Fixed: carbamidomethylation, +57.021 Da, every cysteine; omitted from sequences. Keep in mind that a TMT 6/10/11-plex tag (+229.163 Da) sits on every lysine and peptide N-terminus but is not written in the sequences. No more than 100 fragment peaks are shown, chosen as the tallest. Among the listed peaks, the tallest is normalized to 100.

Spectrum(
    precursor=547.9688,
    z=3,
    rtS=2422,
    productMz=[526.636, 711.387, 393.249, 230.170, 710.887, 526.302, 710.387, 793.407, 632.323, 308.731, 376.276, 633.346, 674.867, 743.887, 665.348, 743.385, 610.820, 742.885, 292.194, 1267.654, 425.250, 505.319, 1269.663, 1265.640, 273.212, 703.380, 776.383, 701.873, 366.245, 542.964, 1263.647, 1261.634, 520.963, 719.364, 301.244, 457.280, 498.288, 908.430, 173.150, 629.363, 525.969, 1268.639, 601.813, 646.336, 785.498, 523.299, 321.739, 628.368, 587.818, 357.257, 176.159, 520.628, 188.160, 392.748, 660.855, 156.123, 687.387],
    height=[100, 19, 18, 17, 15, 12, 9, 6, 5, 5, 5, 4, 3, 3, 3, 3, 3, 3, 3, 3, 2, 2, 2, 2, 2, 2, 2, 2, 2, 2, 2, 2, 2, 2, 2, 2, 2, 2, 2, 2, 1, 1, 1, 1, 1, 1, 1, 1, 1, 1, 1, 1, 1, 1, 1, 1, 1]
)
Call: M(+15.99)KDQCEK [0.90]
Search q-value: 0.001 | Organism: Canis lupus | Stretches of unproven order: none
Marked peaks:
- y1, 376.276
- y2, 505.319
- y3, 665.348
- y4, 793.407
- y5, 908.430
- y6^2, 633.346
- b3^2, 425.250
- y4-NH3, 776.383
- precursor-CH4SO^3, 526.636
- whole tag, 230.170

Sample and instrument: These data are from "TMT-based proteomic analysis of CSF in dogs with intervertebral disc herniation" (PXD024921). This one is from Canis lupus familiaris. The sample: material: cerebrospinal fluid; multiplexed groups: intervertebral disc herniation and healthy control, with pooled internal standard. The protease here was trypsin. Measurements were performed with Q Exactive Plus as the instrument.